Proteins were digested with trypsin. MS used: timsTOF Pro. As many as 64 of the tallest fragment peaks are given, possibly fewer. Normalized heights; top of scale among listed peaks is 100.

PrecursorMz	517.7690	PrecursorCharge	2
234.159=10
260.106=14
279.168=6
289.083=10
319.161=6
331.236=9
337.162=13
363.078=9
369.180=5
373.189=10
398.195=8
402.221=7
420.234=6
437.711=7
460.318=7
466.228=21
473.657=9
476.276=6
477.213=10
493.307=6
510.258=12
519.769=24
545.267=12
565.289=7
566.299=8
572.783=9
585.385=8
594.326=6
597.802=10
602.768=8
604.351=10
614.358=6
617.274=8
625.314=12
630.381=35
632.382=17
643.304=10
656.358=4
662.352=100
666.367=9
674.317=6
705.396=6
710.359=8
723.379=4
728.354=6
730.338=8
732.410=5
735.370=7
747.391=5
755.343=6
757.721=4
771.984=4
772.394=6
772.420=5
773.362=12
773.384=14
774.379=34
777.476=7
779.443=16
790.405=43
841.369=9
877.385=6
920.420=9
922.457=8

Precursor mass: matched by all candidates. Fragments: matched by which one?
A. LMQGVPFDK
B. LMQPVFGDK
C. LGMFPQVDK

It is B, LMQPVFGDK. Matched b and y ions stand at 3 for A, 6 for B and 0 for C.

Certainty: confident, 99%
Annotation: 319.161: y3, 466.228: y4, 565.289: y5, 662.352: y6, 790.405: y7, 373.189: b3, 772.394: y7-H2O, 773.384: y7-NH3